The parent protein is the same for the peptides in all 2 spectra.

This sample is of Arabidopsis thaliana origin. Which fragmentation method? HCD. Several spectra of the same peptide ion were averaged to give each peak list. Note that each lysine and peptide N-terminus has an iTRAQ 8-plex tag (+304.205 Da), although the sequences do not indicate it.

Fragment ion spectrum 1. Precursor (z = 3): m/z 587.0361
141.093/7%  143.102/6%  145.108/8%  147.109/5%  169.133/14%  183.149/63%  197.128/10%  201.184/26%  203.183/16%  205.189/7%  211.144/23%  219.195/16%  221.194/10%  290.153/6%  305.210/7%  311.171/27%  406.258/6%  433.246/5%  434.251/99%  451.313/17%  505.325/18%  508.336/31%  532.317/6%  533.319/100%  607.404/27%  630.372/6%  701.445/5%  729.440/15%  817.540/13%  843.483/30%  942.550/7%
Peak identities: 169.133: int(VP-CO), 183.149: int(PI-CO), 197.128: int(VP), 211.144: int(PI), 305.210: tag ion, 311.171: int(PVN), 406.258: a1, 434.251: b1, 451.313: y1, 505.325: a2, 508.336: y2, 533.319: b2, 607.404: y3, 630.372: b3, 701.445: a4, 729.440: b4, 817.540: y5, 843.483: b5, 942.550: b6
Candidate peptides: {"EVPVNVPIVGK": "almost certain"}

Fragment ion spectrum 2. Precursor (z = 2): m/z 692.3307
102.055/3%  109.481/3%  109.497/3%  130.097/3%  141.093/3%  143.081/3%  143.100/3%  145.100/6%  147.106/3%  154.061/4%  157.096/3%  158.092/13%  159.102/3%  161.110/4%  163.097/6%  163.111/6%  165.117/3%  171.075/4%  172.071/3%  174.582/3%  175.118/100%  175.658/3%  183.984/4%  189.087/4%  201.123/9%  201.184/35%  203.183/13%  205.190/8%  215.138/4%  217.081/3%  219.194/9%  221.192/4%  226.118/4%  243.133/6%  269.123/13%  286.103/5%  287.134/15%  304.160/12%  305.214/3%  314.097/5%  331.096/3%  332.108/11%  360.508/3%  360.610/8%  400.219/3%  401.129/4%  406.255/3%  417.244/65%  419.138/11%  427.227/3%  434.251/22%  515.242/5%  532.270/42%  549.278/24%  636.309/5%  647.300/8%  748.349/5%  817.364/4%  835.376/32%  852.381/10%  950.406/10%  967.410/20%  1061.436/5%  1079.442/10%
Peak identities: 102.055: Imm-E, 158.092: y1-NH3, 171.075: int(ST-H2O), 175.118: y1, 189.087: int(ST), 215.138: int(IE-CO), 217.081: int(TD), 243.133: int(IE), 287.134: y2-NH3, 304.160: y2, 305.214: tag ion, 314.097: int(TDD-H2O), 332.108: int(TDD), 400.219: y3-NH3, 406.255: a1, 417.244: y3, 419.138: int(DSTD), 434.251: b1, 515.242: y4-NH3, 532.270: y4, 549.278: b2, 636.309: b3, 647.300: y5, 748.349: y6, 817.364: y7-H2O, 835.376: y7, 852.381: b5, 950.406: y8, 967.410: b6
Candidate peptides: {"EDSTDDIER": "almost certain"}

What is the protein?
Ferredoxin-dependent glutamate synthase 1, chloroplastic/mitochondrial (GLU1, Q9ZNZ7).